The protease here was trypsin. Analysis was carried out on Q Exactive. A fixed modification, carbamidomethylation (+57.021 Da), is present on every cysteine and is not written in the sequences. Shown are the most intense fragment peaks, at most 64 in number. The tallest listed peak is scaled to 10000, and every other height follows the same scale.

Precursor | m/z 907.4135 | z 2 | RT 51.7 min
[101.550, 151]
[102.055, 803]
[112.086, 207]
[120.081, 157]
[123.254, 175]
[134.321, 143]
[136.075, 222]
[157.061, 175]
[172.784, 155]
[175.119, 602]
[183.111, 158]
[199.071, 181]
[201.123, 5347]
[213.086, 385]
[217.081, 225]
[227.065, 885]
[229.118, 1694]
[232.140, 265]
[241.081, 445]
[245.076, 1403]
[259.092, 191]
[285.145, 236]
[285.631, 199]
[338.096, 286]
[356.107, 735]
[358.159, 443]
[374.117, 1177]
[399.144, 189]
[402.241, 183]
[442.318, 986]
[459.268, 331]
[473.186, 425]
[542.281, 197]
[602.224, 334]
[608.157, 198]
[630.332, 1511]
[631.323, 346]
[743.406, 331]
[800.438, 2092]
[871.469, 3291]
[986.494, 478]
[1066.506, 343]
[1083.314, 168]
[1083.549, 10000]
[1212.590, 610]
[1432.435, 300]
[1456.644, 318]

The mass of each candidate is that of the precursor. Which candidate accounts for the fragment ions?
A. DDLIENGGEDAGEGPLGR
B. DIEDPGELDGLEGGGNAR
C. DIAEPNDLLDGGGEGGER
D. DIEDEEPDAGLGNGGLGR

D, which is DIEDEEPDAGLGNGGLGR. Match counts for b and y ions: 2 for A, 5 for B, 2 for C and 17 for D.

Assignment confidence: very high
Peak identities: 1083.549: y12 | 201.123: a2 | 871.469: y10 | 800.438: y9 | 229.118: b2 | 630.332: y7 | 245.076: internal ED | 374.117: internal EDE | 227.065: internal ED-H2O | 102.055: imm. E | 356.107: internal EDE-H2O | 1212.590: y13 | 175.119: y1 | 986.494: y11 | 241.081: internal EE-H2O | 358.159: b3 | 473.186: b4 | 213.086: internal PD | 602.224: b5 | 459.268: y5 | 743.406: y8 | 1456.644: y15 | 232.140: y2 | 217.081: internal ED-CO | 112.086: imm. R-NH3 | 542.281: y12++ | 259.092: internal EE | 402.241: y4